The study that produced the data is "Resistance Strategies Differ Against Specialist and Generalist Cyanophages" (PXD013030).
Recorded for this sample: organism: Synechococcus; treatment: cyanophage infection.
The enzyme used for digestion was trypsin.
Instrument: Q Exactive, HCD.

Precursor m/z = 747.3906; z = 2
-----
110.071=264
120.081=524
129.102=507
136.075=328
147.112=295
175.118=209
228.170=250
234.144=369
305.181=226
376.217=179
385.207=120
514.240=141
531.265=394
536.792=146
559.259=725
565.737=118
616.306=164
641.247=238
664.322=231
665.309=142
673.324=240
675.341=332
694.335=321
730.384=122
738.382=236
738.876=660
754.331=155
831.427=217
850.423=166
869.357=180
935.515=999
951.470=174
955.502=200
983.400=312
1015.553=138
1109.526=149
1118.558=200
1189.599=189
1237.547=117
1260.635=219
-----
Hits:
1) [-17.0265]-QPVNHPVSLYAASK (99%)
Elemental formula: C68H104N18O20
Monoisotopic mass: 1492.7674 Da
Mass error: -0.5 ppm
Bonds covered: 7 of 13
Residues whose order the peaks leave open: Q1-N4, P6-L9
Marked peaks:
-----
110.071=264 <H immonium>
120.081=524 <n/a>
129.102=507 <y1-H2O>
136.075=328 <Y immonium>
147.112=295 <y1>
175.118=209 <n/a>
228.170=250 <n/a>
234.144=369 <y2>
305.181=226 <y3>
376.217=179 <y4>
385.207=120 <n/a>
514.240=141 <n/a>
531.265=394 <a5>
536.792=146 <y10 2+>
559.259=725 <b5>
565.737=118 <n/a>
616.306=164 <n/a>
641.247=238 <n/a>
664.322=231 <n/a>
665.309=142 <n/a>
673.324=240 <n/a>
675.341=332 <n/a>
694.335=321 <n/a>
730.384=122 <n/a>
738.382=236 <precursor-H2O 2+>
738.876=660 <precursor-NH3 2+>
754.331=155 <n/a>
831.427=217 <n/a>
850.423=166 <n/a>
869.357=180 <n/a>
935.515=999 <y9>
951.470=174 <n/a>
955.502=200 <b9>
983.400=312 <n/a>
1015.553=138 <n/a>
1109.526=149 <n/a>
1118.558=200 <b10>
1189.599=189 <b11>
1237.547=117 <n/a>
1260.635=219 <b12>
-----
Probable second peptide in the scan: HTDATDIDNFSATSVTNNSTK [z=3] - b6 641.247, y6 664.322, b7 754.331, y8 850.423, b8 869.357, y9 951.470, b9 983.400